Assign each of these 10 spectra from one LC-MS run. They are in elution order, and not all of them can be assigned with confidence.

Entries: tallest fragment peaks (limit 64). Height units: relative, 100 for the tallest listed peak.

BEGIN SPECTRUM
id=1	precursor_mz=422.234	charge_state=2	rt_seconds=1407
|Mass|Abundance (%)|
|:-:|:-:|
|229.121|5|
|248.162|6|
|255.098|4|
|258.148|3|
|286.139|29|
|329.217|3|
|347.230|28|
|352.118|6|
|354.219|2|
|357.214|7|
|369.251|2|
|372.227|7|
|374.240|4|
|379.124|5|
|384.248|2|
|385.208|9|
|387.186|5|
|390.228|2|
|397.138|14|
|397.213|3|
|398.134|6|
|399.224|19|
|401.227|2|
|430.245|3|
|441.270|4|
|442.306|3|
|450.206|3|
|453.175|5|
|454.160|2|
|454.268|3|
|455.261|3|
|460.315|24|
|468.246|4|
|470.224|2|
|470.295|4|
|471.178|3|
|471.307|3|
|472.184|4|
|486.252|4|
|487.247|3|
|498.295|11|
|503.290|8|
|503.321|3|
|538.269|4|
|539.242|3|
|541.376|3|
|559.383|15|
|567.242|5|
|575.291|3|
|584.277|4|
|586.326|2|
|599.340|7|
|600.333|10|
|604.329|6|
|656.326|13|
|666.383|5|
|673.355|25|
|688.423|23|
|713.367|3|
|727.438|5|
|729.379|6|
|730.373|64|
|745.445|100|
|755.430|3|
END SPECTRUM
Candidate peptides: {"IGS(-h2o)TENLK": 0.50, "IGST(-h2o)ENLK": 0.40}
The peaks do not settle the modification site.
Assignments (best match):
ion	m/z
y(3)	374.240
y(4)	503.290
y(5)	604.329
y(6)	673.355
y(7)	730.373
b(5)	470.224
b(6)	584.277
y(3)-NH3	357.214
y(4)-NH3	486.252
y(5)-H2O	586.326
y(6)-NH3	656.326
b(6)-NH3	567.242

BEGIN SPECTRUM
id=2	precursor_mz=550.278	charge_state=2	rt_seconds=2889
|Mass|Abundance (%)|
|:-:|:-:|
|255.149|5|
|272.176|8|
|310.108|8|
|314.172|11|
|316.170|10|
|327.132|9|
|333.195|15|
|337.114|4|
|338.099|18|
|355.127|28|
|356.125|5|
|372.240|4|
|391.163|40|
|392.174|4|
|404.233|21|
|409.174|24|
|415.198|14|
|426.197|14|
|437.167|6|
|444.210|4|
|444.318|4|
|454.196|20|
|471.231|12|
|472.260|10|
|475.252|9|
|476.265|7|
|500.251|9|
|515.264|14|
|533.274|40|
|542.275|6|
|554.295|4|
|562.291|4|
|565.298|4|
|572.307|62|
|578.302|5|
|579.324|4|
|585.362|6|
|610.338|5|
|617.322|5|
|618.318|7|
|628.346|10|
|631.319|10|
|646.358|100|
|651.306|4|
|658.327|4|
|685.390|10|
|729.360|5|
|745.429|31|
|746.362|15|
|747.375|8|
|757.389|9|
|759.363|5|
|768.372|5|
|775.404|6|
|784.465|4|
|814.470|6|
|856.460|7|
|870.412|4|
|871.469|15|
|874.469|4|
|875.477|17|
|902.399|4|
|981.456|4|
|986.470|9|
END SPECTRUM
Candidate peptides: {"E(-h2o)NEVLEAWK": 0.75, "ENE(-h2o)VLEAWK": 0.10}
The peaks do not settle the modification site.
Assignments (best match):
ion	m/z
y(2)	333.195
y(3)	404.233
y(4)	533.274
y(5)	646.358
y(6)	745.429
y(7)	874.469
b(3)	355.127
b(4)	454.196
y(2)-NH3	316.170
y(4)-H2O	515.264
y(5)-H2O	628.346
y(7)-H2O	856.460
b(3)-H2O	337.114
b(3)-NH3	338.099
b(4)-NH3	437.167
a(3)	327.132
int(LEA)	314.172
int(LEAW)	500.251

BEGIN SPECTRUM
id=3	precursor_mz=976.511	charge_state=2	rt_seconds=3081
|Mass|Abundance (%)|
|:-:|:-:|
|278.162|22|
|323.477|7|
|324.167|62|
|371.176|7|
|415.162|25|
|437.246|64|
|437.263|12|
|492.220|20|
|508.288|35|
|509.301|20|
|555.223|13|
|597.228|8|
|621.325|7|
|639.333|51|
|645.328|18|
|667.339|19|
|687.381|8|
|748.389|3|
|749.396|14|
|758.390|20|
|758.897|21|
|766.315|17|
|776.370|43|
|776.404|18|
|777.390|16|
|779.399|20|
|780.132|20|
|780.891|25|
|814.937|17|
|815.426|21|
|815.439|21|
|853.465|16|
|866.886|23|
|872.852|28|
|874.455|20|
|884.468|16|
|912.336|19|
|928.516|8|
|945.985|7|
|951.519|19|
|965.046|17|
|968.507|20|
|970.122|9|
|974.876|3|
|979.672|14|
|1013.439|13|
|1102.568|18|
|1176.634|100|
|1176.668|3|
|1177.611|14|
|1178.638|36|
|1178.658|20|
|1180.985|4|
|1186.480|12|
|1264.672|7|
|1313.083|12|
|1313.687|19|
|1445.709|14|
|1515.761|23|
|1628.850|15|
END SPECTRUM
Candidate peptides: {"SVHIAMHPQVNIYSVTR": 0.75}
Assignments:
ion	m/z
y(8)	951.519
y(10)	1176.634
y(11)	1313.687
y(13)	1515.761
y(13)++	758.390
y(14)	1628.850
y(14)++	814.937
b(3)	324.167
b(4)	437.246
b(5)	508.288
b(6)	639.333
y(13)-H2O++	749.396
y(15)-H2O++	874.455
b(6)-H2O	621.325
b(14)-NH3++	780.891
y(13)++ isotope	758.897
y(14)++ isotope	815.439

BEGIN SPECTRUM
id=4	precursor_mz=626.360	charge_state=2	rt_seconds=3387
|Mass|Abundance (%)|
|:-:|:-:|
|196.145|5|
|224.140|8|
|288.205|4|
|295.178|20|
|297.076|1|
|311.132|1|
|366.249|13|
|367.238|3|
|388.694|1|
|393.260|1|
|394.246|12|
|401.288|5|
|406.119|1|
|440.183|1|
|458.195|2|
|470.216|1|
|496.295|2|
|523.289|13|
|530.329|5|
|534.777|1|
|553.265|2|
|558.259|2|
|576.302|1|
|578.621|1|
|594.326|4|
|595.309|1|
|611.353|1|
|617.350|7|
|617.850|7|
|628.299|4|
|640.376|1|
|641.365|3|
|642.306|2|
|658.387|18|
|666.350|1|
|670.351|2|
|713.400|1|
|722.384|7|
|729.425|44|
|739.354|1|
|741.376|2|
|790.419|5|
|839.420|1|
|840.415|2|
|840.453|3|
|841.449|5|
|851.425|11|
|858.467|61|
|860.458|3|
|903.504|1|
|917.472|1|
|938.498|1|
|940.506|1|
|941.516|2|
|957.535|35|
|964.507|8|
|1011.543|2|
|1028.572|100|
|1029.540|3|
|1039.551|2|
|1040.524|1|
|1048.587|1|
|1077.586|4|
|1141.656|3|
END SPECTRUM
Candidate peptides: none found

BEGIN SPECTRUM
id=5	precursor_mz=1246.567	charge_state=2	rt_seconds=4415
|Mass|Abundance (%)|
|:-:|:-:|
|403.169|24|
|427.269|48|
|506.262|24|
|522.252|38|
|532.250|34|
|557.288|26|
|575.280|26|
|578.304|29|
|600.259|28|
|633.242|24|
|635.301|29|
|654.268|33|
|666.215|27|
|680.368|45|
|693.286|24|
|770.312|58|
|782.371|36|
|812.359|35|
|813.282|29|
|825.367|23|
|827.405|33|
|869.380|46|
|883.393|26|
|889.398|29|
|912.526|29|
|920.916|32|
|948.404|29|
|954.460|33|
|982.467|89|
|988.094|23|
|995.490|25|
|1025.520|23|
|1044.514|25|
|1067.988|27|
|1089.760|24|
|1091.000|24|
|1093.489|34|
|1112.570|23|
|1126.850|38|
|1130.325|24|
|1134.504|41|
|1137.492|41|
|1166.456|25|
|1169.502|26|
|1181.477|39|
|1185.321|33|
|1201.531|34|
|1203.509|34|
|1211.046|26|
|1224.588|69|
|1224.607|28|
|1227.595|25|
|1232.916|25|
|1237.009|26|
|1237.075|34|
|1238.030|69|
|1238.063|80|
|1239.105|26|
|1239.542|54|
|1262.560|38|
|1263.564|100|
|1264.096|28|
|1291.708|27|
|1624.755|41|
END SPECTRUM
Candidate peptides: {"(pyro)-EIETYHNLLEGGQEDFESSGAGK": 0.25}
Assignments:
ion	m/z
y(6)	506.262
y(7)	635.301
y(8)	782.371
y(21)++	1134.504
b(7)	869.380
b(8)	982.467
b(10)	1224.588
b(5)-H2O	600.259
b(16)-NH3++	920.916
p-NH3++	1238.063

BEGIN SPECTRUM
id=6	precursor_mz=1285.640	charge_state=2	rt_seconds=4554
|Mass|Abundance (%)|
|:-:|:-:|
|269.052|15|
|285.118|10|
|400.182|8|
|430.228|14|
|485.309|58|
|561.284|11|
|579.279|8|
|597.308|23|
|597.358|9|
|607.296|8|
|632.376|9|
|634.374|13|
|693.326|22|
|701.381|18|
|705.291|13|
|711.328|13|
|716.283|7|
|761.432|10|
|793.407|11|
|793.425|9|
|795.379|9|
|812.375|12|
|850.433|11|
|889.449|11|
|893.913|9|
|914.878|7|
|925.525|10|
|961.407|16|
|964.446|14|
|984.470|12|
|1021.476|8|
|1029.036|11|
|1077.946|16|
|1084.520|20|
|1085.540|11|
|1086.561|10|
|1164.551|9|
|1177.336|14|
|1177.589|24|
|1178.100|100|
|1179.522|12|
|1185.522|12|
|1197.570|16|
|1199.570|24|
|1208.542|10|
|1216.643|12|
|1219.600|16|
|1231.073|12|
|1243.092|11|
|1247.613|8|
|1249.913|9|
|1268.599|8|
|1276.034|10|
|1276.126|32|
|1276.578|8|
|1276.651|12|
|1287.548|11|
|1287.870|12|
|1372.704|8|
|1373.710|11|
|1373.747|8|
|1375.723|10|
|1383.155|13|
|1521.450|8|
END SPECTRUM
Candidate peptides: {"NTPSPDVTLGTNPGTEDIQ(deam)FPIQK": 0.65, "NTPSPDVTLGTNPGTEDIQFPIQK via the M+1 peak": 0.20}
The 1 Da shift has two readings: isotope or deamidation.
Assignments (best match):
ion	m/z
y(4)	485.309
y(5)	632.376
y(6)	761.432
y(10)	1219.600
y(11)	1276.651
y(12)	1373.710
y(22)++	1178.100
b(4)	400.182
b(7)	711.328
b(8)	812.375
b(12)	1197.570
b(7)-H2O	693.326

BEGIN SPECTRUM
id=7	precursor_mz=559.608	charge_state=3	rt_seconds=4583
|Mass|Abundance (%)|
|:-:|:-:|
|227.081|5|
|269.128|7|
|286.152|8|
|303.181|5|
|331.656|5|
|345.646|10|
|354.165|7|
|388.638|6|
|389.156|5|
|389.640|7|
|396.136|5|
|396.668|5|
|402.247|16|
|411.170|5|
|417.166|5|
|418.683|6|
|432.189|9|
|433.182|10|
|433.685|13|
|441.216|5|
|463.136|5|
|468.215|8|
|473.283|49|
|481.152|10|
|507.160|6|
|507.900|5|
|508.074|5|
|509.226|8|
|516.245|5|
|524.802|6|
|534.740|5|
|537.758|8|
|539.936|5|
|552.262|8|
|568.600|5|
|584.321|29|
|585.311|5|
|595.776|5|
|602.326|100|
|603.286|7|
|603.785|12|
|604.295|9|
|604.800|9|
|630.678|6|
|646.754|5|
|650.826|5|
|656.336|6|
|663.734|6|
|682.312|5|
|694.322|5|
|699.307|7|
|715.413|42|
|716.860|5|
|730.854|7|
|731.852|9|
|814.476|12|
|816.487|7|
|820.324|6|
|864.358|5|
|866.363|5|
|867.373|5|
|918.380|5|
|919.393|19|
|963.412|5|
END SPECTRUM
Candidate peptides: {"LAGTQPLEVLEAVQR + an iron(III) ion in place of three protons (+52.911 Da) (site open)": 0.90}
Assignments:
ion	m/z
y(2)	303.181
y(3)	402.247
y(4)	473.283
y(5)	602.326
y(6)	715.413
y(7)	814.476
y(10)++	603.785
y(2)-NH3	286.152
y(5)-H2O	584.321

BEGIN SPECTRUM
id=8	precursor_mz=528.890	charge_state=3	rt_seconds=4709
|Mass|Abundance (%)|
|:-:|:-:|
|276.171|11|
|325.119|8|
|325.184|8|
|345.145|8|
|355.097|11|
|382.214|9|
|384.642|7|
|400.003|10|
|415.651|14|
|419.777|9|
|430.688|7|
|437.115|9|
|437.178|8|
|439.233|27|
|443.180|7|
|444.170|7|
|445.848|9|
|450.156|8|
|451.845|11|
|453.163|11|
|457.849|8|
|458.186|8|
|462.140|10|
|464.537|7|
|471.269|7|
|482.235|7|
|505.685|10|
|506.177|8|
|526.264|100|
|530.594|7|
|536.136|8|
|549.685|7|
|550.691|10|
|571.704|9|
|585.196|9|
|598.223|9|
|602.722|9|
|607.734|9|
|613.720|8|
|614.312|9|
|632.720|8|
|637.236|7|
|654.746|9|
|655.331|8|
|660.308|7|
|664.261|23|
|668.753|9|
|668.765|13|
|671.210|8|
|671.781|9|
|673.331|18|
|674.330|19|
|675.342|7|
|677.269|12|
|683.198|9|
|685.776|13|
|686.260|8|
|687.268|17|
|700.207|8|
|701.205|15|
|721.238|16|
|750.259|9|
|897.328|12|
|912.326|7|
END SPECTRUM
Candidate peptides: {"TIPIDGDFFSYTR with an iron(III) ion in place of three protons (+52.911 Da); the site is not settled": 0.90}
Assignments:
ion	m/z
y(2)	276.171
y(3)	439.233
y(4)	526.264
y(5)	673.331
y(10)++	637.236
y(11)++	685.776
b(8)	912.326
y(5)-H2O	655.331

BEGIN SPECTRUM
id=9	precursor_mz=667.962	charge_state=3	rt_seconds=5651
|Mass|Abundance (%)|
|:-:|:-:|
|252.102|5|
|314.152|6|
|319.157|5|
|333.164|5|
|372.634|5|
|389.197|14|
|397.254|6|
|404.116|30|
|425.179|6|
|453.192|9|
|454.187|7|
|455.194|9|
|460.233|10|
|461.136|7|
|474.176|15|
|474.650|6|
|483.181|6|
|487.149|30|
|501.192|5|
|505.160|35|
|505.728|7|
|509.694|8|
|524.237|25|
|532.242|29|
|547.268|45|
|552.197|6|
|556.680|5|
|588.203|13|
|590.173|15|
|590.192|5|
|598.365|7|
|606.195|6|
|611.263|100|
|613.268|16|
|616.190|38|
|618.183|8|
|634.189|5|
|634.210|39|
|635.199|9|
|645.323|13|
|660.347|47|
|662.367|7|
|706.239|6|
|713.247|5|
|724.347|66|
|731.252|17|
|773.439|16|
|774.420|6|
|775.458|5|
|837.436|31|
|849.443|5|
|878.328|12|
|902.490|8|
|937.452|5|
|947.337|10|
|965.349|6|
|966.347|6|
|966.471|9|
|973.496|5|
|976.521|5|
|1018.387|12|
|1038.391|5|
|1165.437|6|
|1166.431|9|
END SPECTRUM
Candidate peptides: {"(fo)-MEDTEPFSAELLSAM(ox)MR": 0.45, "(fo)-MEDTEPFSAELLSAMM(ox)R": 0.40}
The peaks do not settle the modification site.
Assignments (best match):
ion	m/z
y(3)	453.192
y(4)	524.237
y(5)	611.263
y(6)	724.347
y(7)	837.436
y(8)	966.471
b(3)	404.116
b(4)	505.160
b(5)	634.210
b(6)	731.252
b(7)	878.328
b(8)	965.349
b(10)	1165.437
y(3)-CH4SO	389.197
y(4)-CH4SO	460.233
y(5)-CH4SO	547.268
y(6)-CH4SO	660.347
y(7)-CH4SO	773.439
b(4)-H2O	487.149
b(5)-H2O	616.190
b(6)-H2O	713.247
b(8)-H2O	947.337
b(9)-H2O	1018.387
int(PFSAE)	532.242
int(PFSAEL)	645.323
b(8) isotope	966.347
b(10) isotope	1166.431

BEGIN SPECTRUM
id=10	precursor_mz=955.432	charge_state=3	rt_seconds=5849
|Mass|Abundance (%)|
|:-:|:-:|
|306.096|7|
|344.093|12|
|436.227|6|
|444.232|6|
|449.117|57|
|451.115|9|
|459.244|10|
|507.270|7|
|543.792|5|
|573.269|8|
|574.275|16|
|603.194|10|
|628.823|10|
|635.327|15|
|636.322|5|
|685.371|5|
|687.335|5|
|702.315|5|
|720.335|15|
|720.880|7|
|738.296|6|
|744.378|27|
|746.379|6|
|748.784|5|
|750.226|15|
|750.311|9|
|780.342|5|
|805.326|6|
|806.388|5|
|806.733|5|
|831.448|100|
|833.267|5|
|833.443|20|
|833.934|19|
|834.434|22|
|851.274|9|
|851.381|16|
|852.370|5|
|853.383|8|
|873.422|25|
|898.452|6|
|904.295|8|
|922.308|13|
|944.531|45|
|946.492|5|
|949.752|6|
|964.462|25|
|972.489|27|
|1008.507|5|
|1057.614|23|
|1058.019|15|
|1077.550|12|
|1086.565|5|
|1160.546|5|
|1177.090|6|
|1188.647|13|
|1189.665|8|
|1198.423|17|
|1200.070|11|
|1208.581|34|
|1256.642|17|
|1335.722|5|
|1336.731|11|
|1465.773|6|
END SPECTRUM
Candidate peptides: {"(fo)-MC(pam)DPGM(ox)TAFEPEALGNLVEGLDFHR": 0.60, "(fo)-MC(pam)DP(ox)GMTAFEPEALGNLVEGLDFHR": 0.25}
The peaks do not settle the modification site.
Assignments (best match):
ion	m/z
y(3)	459.244
y(4)	574.275
y(6)	744.378
y(7)	873.422
y(8)	972.489
y(11)	1256.642
y(11)++	628.823
y(12)++	685.371
y(13)++	720.880
y(15)++	833.934
y(16)++	898.452
y(19)++	1058.019
y(22)++	1208.581
b(3)	449.117
b(5)	603.194
b(6)	750.226
b(7)	851.274
b(8)	922.308
b(10)	1198.423
y(22)-NH3++	1200.070
b(7)-H2O	833.267
b(8)-H2O	904.295
a(2)	306.096
p-NH3+++	949.752
y(15)++ isotope	834.434

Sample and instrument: Sample species: Homo sapiens. Conditions of this sample: material: cerebral cortex; clinical group: chronic traumatic encephalopathy; extract: sarkosyl-insoluble fraction. The proteins underwent trypsin digestion. Instrument: timsTOF Pro.